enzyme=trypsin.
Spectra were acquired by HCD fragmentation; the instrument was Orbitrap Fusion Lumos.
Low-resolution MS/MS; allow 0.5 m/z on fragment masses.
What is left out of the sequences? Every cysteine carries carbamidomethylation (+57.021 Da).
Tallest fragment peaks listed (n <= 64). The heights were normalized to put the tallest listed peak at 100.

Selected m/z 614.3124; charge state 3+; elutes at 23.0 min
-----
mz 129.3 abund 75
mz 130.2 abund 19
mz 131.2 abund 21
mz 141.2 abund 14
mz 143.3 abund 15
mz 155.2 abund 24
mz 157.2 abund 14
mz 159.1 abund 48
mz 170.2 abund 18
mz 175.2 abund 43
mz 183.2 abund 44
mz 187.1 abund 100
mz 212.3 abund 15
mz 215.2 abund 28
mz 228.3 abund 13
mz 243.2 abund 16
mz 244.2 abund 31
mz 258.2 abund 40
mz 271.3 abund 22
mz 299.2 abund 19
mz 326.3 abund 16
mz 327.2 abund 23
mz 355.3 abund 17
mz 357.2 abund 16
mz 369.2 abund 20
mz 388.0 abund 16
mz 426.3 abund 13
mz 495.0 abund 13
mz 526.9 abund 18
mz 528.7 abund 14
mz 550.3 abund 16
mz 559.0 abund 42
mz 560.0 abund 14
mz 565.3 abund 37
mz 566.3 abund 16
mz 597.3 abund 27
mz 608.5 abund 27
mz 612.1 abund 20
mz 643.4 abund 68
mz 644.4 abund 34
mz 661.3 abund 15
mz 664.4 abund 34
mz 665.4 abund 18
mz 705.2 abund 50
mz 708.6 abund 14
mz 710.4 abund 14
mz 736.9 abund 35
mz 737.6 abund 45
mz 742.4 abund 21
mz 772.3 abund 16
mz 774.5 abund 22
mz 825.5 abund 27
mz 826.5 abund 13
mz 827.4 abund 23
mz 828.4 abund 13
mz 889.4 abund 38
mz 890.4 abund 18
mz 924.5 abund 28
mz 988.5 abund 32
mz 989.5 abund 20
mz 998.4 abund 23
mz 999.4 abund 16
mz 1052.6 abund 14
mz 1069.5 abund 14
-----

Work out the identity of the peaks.
661.3: y5, 774.5: y6 +L, 388.0: y6(2+), 889.4: y7 +D, 988.5: y8 +V, 495.0: y8(2+), 559.0: y9(2+) +K, 708.6: y12(2+) +EAV, 736.9: y13(2+) +G, 183.2: b2 +[Gln->pyro-Glu]-QA, 369.2: b4 +GE, 426.3: b5 +G, 129.3: y1-H2O, 155.2: a2, 890.4: y7 isotope, 989.5: y8 isotope

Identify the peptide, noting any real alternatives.
- [Gln->pyro-Glu]-QAGEGEAVKVDLNRPM[Oxidation]K - 99%